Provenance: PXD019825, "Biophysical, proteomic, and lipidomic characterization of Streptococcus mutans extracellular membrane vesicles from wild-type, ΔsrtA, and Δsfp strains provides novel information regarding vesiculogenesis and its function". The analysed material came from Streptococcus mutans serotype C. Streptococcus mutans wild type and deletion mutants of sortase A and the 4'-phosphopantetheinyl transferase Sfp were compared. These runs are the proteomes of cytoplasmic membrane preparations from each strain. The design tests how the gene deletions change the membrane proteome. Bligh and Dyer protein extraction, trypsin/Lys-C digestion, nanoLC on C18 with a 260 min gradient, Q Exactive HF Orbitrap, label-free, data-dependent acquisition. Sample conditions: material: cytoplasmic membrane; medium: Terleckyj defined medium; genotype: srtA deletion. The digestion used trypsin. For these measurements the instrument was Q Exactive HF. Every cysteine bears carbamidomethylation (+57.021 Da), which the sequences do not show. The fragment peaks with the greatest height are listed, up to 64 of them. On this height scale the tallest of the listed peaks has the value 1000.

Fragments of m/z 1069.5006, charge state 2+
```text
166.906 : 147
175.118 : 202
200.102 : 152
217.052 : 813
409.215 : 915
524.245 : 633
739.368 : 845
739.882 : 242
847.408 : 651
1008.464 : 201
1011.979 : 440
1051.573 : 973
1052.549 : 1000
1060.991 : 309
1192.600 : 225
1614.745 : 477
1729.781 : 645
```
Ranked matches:
1. DLTDTDREAILAANDDYAR (good)
Molecular formula: C88H140N26O36
Calculated monoisotopic mass: 2136.9924 Da
Precursor error: -2.7 ppm
Intensity explained: 63%
Observed mass: 2136.987 Da
Assigned peaks:
175.118 y1
409.215 y3
524.245 y4
739.368 y13²⁺
847.408 y15²⁺
1008.464 y9
1011.979 y18²⁺
1060.991 precursor-NH3²⁺
1192.600 y11
1614.745 b15
1729.781 b16